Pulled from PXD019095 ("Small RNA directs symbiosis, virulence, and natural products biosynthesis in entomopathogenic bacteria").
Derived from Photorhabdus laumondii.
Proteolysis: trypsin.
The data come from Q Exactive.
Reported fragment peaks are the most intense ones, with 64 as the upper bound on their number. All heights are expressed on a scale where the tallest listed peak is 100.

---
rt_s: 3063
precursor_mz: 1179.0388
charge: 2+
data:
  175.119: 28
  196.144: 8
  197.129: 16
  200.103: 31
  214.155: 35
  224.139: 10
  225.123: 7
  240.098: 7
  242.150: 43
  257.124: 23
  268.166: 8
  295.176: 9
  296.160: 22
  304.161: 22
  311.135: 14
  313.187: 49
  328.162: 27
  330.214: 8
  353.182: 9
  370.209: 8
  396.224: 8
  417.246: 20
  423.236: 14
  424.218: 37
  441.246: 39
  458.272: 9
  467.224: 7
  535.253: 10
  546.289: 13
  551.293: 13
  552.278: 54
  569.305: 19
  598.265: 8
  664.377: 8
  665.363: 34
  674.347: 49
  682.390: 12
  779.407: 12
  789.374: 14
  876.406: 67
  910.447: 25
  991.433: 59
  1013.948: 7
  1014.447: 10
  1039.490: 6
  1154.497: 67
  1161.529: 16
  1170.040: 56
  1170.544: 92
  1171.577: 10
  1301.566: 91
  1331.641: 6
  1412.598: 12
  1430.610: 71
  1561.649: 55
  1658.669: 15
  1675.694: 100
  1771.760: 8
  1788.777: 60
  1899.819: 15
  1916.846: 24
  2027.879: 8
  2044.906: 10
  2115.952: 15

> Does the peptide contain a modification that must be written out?
No modification to report.

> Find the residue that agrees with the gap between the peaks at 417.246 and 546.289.
Taking the difference yields 129.043, in agreement with glutamate (E), residue mass 129.043.

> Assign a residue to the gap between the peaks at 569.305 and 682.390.
The step is 113.085; leucine or isoleucine (L/I) has residue mass 113.084 and matches it.

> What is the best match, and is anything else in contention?
QLAQQLNMEFYDSDQEIER
Certainty: 0.99

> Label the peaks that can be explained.
175.119 -> y1+; 200.103 -> internal AQ; 214.155 -> a2+; 224.139 -> b2-H2O+; 225.123 -> b2-NH3+; 242.150 -> b2+; 257.124 -> internal QQ; 295.176 -> b3-H2O+; 296.160 -> b3-NH3+; 304.161 -> y2+; 311.135 -> internal FY; 313.187 -> b3+; 328.162 -> internal AQQ; 370.209 -> internal QQL; 417.246 -> y3+; 423.236 -> b4-H2O+; 424.218 -> b4-NH3+; 441.246 -> b4+; 546.289 -> y4+; 551.293 -> b5-H2O+; 552.278 -> b5-NH3+; 569.305 -> b5+; 664.377 -> b6-H2O+; 665.363 -> b6-NH3+; 674.347 -> y5+; 682.390 -> b6+; 779.407 -> b7-NH3+; 789.374 -> y6+; 876.406 -> y7+; 910.447 -> b8-NH3+; 991.433 -> y8+; 1013.948 -> y16-H2O++; 1014.447 -> y16-H2O++ 13C; 1039.490 -> b9-NH3+; 1154.497 -> y9+; 1170.040 -> parent-H2O++; 1170.544 -> parent-H2O++ 13C; 1301.566 -> y10+; 1412.598 -> y11-H2O+; 1430.610 -> y11+; 1561.649 -> y12+; 1658.669 -> y13-NH3+; 1675.694 -> y13+; 1771.760 -> y14-NH3+; 1788.777 -> y14+; 1899.819 -> y15-NH3+; 1916.846 -> y15+; 2027.879 -> y16-NH3+; 2044.906 -> y16+

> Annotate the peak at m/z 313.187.
That's b3+ at m/z 313.187, in other words the first 3 residues (QLA), charge 1+.

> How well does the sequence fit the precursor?
Using the theoretical m/z of 1179.0393, one obtains an error of -0.5 ppm.

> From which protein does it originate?
Shikimate kinase 1 (aroK, Q7NA55), residues 23 to 41.